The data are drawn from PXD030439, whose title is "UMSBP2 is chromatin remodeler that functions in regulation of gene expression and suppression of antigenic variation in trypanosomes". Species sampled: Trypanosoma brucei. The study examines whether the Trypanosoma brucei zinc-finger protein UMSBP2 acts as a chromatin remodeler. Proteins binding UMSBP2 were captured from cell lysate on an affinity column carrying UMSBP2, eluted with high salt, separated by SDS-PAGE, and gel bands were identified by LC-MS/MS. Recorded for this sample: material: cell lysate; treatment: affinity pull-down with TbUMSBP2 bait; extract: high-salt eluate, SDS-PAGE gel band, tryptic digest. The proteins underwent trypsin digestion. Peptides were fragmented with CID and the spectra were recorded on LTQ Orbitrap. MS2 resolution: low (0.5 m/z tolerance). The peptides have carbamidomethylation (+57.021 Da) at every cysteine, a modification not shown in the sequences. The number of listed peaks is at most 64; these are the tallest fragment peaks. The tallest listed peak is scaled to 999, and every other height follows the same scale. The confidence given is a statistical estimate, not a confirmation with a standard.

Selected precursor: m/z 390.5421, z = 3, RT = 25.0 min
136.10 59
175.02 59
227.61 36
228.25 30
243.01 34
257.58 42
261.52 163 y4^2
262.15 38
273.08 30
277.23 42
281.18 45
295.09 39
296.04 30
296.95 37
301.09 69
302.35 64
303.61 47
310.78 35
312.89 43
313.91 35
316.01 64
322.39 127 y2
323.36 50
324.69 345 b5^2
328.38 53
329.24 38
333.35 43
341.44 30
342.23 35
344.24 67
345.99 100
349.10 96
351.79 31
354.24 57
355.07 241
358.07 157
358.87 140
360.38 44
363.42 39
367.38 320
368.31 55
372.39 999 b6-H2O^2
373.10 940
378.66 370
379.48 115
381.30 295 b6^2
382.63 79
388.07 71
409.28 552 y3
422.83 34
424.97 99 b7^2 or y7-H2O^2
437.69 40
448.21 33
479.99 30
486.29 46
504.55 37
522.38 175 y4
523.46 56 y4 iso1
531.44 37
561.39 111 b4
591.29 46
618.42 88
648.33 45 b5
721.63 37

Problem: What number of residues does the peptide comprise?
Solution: Length: 9 residues.

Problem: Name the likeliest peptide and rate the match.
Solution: FRQESLSFR [98%]